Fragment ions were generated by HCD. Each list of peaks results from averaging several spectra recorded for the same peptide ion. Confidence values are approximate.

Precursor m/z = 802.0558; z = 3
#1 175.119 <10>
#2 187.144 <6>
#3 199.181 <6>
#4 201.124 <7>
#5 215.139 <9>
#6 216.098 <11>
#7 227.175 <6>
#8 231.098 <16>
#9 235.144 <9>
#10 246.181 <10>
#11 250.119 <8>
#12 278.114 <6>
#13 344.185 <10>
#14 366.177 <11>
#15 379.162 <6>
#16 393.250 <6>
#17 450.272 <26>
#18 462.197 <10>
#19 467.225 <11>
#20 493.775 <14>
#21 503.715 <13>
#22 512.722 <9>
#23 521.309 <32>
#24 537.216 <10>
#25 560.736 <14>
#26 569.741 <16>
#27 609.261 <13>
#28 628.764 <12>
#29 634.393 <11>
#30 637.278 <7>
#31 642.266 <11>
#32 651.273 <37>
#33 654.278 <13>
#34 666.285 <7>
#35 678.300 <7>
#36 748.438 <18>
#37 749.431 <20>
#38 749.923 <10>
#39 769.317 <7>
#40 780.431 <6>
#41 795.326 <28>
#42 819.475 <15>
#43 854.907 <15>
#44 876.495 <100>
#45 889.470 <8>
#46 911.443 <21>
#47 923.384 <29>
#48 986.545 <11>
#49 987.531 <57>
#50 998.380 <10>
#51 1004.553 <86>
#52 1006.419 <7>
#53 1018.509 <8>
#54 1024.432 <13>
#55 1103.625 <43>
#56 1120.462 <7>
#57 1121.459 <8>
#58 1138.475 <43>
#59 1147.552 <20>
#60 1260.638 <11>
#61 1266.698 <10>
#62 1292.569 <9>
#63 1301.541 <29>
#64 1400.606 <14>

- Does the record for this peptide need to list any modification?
  No modification to report.

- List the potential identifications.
  - VEHGGEGEQTNYVQGANIAGFVK, 99%

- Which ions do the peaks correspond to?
  876.495: y9, 1004.553: y10, 987.531: y10-NH3, 1138.475: b11, 1103.625: y11, 651.273: b12++, 521.309: y5, 923.384: b9, 1301.541: b12, 795.326: b8, 450.272: y4, 748.438: y7, 569.741: b11++, 819.475: y8, 560.736: b11-H2O++, 1400.606: b13, 609.261: b6, 503.715: b10-H2O++, 1024.432: b10, 642.266: b12-H2O++, 634.393: y6, 216.098: TN internal, 366.177: b3, 246.181: y2, 462.197: b9++, 512.722: b10++, 1121.459: b11-NH3, 250.119: NY-CO internal, 201.124: a2, 666.285: b7, 1120.462: b11-H2O, 393.250: y3, 379.162: TNY internal, 278.114: NY internal

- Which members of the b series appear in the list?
  b3, b6, b7, b8, b9, b10, b11, b12 and b13.

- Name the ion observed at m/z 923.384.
  The identity of the m/z 923.384 peak is b9: the first 9 residues (VEHGGEGEQ), charge 1+.

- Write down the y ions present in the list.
  y2, y3, y4, y5, y6, y7, y8, y9, y10 and y11.